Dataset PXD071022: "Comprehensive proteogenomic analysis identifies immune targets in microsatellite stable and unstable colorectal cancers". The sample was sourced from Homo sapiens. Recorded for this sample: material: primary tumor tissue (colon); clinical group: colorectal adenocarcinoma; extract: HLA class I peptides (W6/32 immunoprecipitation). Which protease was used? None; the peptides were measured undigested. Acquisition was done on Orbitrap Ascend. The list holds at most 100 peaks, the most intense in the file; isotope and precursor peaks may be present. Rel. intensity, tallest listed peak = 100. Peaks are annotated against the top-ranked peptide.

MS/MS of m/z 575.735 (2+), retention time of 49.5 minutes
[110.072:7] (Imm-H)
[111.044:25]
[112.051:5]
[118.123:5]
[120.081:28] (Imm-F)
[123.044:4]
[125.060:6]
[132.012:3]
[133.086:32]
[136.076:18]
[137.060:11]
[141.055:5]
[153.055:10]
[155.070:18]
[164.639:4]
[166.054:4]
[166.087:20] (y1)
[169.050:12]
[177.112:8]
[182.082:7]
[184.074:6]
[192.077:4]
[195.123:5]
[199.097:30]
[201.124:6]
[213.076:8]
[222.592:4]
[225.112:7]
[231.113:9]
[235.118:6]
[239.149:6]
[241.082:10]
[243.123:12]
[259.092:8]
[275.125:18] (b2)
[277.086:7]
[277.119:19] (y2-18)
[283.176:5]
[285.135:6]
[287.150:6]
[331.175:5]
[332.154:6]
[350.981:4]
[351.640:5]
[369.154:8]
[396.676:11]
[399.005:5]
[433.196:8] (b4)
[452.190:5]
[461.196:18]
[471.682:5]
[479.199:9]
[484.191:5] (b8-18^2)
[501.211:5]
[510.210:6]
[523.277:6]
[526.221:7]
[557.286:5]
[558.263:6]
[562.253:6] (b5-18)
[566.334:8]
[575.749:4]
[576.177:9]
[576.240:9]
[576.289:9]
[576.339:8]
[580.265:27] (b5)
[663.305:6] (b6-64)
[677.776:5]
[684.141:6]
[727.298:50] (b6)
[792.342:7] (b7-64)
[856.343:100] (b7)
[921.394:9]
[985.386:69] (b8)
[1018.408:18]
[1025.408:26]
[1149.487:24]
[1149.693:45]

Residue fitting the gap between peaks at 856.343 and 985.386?
Spacing 129.043 -> glutamate (E), residue mass 129.043.

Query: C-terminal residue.
Residue: phenylalanine (F).

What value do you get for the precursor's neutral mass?
Subtract 1.00728 from the m/z and multiply the result by 2: 1149.455 Da.

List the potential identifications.
* HHGTFM[Oxidation]EEF, 0.99

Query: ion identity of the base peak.
That peak, m/z 856.343, is b7: the first 7 residues (HHGTFME), charge 1+.

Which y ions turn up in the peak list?
y1.

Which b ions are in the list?
b2, b4, b5, b6, b7 and b8.